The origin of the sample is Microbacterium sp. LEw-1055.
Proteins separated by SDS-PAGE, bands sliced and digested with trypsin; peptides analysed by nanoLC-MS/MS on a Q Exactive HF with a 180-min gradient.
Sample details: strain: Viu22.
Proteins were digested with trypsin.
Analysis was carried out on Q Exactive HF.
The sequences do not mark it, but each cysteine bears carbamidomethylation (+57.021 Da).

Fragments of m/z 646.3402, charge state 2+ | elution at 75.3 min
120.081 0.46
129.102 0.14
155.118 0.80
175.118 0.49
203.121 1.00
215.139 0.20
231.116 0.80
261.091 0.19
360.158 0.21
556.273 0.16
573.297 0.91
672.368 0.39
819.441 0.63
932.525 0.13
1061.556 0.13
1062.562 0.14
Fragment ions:
m/z 120.081: F immonium
m/z 175.118: y1
m/z 203.121: a2
m/z 231.116: b2
m/z 261.091: internal-ME
m/z 360.158: b3
m/z 556.273: y5-NH3
m/z 573.297: y5
m/z 672.368: y6
m/z 819.441: y7
m/z 932.525: y8
m/z 1061.556: y9
m/z 1062.562: y9 iso1
Ranked matches:
1. VMEIFVPTAER (near certain, 99%)
Elemental formula: C58H94N14O17S; Share of listed intensity explained: 83%; Measured neutral mass: 1290.666 Da; Residues whose order the peaks leave open: V1-M2, P7-E10